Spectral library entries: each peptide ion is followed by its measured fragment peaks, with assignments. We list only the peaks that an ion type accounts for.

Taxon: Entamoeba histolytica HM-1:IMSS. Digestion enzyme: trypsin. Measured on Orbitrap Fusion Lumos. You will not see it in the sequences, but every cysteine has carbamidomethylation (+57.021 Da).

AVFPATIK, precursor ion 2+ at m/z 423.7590
120.08; 100 "imm F",
129.10; 16 "y1-H2O",
130.09; 5 "y1-NH3",
143.12; 72 "a2",
147.11; 12 "y1",
169.10; 4 "int. PA",
171.11; 25 "b2",
217.13; 3 "int. FP-CO",
245.13; 3 "int. FP",
252.13; 6 "int. PAT-H2O",
260.20; 4 "y2",
265.17; 12 "y5++",
270.14; 8 "int. PAT",
338.70; 4 "y6++",
361.24; 8 "y3",
383.23; 4 "int. PATI",
417.21; 5 "int. FPAT",
432.28; 7 "y4",
511.32; 4 "y5-H2O",
529.33; 41 "y5",
658.39; 5 "y6-H2O",
676.40; 32 "y6"
Posterior probability: 0.99